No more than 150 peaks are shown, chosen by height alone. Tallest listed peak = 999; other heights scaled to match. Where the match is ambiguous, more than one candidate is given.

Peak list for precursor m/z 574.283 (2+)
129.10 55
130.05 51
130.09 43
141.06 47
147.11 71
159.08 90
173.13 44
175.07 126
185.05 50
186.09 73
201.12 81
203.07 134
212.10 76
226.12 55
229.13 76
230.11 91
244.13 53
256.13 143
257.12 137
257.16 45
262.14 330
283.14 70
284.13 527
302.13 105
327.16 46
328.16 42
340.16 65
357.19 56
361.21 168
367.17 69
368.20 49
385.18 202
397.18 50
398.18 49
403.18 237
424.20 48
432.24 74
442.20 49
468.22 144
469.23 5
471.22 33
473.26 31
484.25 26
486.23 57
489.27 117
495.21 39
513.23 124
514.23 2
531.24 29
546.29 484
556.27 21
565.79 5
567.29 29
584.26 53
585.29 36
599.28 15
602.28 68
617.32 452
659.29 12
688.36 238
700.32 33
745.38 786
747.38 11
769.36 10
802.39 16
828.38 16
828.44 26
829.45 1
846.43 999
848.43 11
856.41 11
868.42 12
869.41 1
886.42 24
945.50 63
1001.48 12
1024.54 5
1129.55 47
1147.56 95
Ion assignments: 846.43 = y10; 745.38 = y9; 284.13 = b3-18; 546.29 = y6; 617.32 = y7; 262.14 = y2; 688.36 = y8; 403.18 = b4; 385.18 = b4-18; 361.21 = y3; 257.12 = internal GAAG; 203.07 = b2; 175.07 = a2; 513.23 = b6-18; 489.27 = y5; 302.13 = b3; 1147.56 = prec; 230.11 = internal TGA; 159.08 = internal TG; 201.12 = internal VT; 212.10 = internal TGA-18; 432.24 = y4; 186.09 = internal AGG; 147.11 = y1; 602.28 = b7; 945.50 = y11; 129.10 = y1-18; 584.26 = b7-18; 244.13 = y2-18; 185.05 = b2-18; 442.20 = b5-18; 141.06 = internal TG-18; 173.13 = internal VT-28; 130.09 = y1-17; 473.26 = y11^2; 531.24 = b6; 886.42 = b11; 659.29 = b8; 868.42 = b11-18; 514.23 = b6-18 isotope
Proposed sequence: DSVTGAAGGAVDK [0.99]
Modified residues: none
Bonds covered: 11 of 12

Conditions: The sample: organism: Hordeum vulgare; material: seed embryo; extract: phosphopeptide enrichment (HAMMOC). Proteins were digested with trypsin. Acquisition instrument: TripleTOF 5600.